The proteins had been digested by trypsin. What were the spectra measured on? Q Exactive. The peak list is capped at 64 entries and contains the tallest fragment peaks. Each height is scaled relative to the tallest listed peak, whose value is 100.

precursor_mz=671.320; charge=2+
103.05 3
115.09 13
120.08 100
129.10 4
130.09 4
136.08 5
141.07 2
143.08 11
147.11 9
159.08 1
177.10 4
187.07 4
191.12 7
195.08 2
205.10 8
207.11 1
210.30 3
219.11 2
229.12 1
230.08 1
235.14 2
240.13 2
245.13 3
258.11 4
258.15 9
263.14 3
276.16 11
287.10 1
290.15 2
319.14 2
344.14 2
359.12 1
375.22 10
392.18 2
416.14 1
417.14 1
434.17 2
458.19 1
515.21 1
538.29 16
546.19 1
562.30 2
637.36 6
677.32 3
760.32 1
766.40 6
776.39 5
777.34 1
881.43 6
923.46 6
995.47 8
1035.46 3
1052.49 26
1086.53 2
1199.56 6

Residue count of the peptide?
It contains 12 residues.

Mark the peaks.
  115.09 a2
  120.08 immonium F
  129.10 y1-H2O
  130.09 y1-NH3
  136.08 immonium Y
  143.08 b2
  147.11 y1
  177.10 int. FG-CO
  191.12 int. AF-CO
  205.10 int. FG
  219.11 int. AF
  229.12 int. EV
  230.08 int. ND
  235.14 int. VY-CO
  258.15 y2-H2O
  263.14 int. VY
  276.16 y2
  287.10 int. GND
  290.15 b3
  319.14 int. FGN
  344.14 int. DEV
  359.12 int. NDE
  375.22 y3
  392.18 int. EVY
  416.14 int. GNDE
  434.17 int. FGND
  458.19 int. NDEV
  538.29 y4
  637.36 y5
  766.40 y6
  881.43 y7
  995.47 y8
  1035.46 y9-NH3
  1052.49 y9
  1199.56 y10

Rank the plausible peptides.
AAFGNDEVYVEK (very high, 99%)

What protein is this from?
Pyruvate carboxylase (pyc, Q9KWU4), residues 195 to 206.

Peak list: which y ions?
y1, y2, y3, y4, y5, y6, y7, y8, y9 and y10.